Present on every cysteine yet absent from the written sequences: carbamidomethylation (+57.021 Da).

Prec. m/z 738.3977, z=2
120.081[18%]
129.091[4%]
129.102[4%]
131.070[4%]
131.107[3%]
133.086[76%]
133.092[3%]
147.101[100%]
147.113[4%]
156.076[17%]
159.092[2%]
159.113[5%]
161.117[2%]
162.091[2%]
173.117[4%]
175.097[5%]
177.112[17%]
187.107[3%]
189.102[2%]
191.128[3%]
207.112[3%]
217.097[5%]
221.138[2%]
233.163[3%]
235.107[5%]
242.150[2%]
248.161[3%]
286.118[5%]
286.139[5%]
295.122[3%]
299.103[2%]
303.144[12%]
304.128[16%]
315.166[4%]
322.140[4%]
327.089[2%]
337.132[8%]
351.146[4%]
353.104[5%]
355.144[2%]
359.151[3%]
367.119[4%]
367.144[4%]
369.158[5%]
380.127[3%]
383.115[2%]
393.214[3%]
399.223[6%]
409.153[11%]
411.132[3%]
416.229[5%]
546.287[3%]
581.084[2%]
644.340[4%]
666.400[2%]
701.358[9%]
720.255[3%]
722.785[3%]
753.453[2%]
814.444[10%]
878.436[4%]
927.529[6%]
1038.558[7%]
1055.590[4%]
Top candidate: FSSVQLLGDLLFH
Estimated confidence: 0.99
Alternative assignments: none in contention
Modified residues: none
Mass error: -0.8 ppm
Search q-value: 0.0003
Precursor neutral mass: 1474.781 Da
Peak labels:
- 156.076: y1
- 303.144: y2
- 416.229: y3
- 644.340: y5
- 701.358: y6
- 814.444: y7
- 927.529: y8
- 1055.590: y9
- 235.107: b2
- 322.140: b3
- 1038.558: y9-NH3
- 217.097: b2-H2O
- 304.128: b3-H2O
- 207.112: a2
- 286.139: LGD internal
- 315.166: SVQ internal
- 399.223: LLGD internal
- 120.081: imm(F)

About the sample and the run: Sample species: Homo sapiens. Experimental condition: strain: hTERT ipn02.3 2lambda Schwann cell line; material: cultured Schwann cells; genotype: NF2 knockout; clone: NF2 knockout clone 3; medium: DMEM with 10% fetal bovine serum; extract: multiplexed kinase inhibitor bead (MIB) enrichment. The protease used was trypsin. Spectra were acquired by HCD fragmentation; the instrument was Q Exactive HF.